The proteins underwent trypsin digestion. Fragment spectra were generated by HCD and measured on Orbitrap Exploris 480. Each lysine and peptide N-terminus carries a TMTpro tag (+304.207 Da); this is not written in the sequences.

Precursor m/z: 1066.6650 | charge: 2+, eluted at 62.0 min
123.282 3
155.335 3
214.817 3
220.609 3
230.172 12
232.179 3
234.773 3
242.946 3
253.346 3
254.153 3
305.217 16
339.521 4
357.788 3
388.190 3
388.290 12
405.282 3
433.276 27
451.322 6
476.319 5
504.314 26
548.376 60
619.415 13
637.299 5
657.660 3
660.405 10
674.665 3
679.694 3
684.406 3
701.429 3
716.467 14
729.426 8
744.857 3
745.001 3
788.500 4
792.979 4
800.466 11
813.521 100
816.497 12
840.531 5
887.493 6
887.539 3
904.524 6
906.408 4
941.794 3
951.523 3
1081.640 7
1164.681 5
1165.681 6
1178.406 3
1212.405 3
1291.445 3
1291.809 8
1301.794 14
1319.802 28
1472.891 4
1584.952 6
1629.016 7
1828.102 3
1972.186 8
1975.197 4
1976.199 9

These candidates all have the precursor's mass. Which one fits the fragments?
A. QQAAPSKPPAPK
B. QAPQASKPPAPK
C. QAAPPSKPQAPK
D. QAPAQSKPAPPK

B, that is, QAPQASKPPAPK. Count of matched b and y ions: 12 for A, 15 for B, 8 for C and 13 for D.

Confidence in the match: 99%
Labelled peaks:
  305.217 tag ion
  405.282 a(1)+
  433.276 b(1)+
  451.322 y(1)+
  476.319 a(2)+
  504.314 b(2)+
  548.376 y(2)+
  619.415 y(3)+
  660.405 b(7)++
  701.429 a(4)+
  716.467 y(4)+
  729.426 b(4)+
  792.979 b(10)++
  800.466 b(5)+
  813.521 y(5)+
  816.497 internal-PQASK
  887.493 b(6)+
  1291.809 a(7)+
  1301.794 b(7)-H2O+
  1319.802 b(7)+
  1584.952 b(10)+
  1629.016 y(10)+